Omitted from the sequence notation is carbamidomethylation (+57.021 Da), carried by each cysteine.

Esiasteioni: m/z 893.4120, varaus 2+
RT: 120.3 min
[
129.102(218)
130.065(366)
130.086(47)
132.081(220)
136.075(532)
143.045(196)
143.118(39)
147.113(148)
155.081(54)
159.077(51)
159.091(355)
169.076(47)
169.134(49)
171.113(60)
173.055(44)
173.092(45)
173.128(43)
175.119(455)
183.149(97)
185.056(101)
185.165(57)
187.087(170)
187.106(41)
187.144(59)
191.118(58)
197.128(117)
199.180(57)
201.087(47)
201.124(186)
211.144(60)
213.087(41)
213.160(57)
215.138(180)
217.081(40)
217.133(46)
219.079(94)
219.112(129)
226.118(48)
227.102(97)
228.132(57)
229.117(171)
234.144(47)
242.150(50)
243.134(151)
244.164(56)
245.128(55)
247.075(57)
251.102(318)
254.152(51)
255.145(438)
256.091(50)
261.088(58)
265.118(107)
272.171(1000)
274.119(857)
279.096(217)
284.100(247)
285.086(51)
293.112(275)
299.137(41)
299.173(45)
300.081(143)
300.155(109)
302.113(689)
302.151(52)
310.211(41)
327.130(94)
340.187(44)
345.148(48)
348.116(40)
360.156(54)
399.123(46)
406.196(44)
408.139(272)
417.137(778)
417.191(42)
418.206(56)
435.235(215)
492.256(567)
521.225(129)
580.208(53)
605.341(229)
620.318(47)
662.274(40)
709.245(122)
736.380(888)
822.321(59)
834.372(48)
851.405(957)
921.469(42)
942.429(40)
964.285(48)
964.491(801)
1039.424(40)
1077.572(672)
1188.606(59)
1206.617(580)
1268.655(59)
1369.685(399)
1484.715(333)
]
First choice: DWDYELIDMLGYPR [50%]; or DWDYELIDMIGYPR [50%]
The sequence fits with Ile and with Leu.
Observed mass: 1784.809 Da
Labelled peaks for the first candidate: 175.119 = y1, 272.171 = y2, 435.235 = y3, 492.256 = y4, 605.341 = y5, 736.380 = y6, 851.405 = y7, 964.491 = y8, 1077.572 = y9, 1206.617 = y10, 1369.685 = y11, 1484.715 = y12, 302.113 = b2, 417.137 = b3, 580.208 = b4, 709.245 = b5, 822.321 = b6, 255.145 = y2-NH3, 418.206 = y3-NH3, 834.372 = y7-NH3, 1188.606 = y10-H2O, 284.100 = b2-H2O, 274.119 = a2, 143.118 = internal-LG-CO, 171.113 = internal-LG, 201.124 = internal-ID-CO, 215.138 = internal-EL-CO, 219.079 = internal-DM-CO, 229.117 = internal-ID, 243.134 = internal-EL, 247.075 = internal-DM, 251.102 = internal-DY-CO, 265.118 = internal-YE-CO, 279.096 = internal-DY, 293.112 = internal-YE, 302.151 = internal-MLG, 360.156 = internal-IDM, 406.196 = internal-YEL, 408.139 = internal-DYE, 521.225 = internal-DYEL, 136.075 = immonium Y, 159.091 = immonium W

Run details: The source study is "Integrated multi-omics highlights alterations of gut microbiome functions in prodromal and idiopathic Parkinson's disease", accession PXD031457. Sample conditions: organism: human gut metagenome; material: feces. The peptides come from proteins digested with trypsin. The peptides were measured on Q Exactive HF.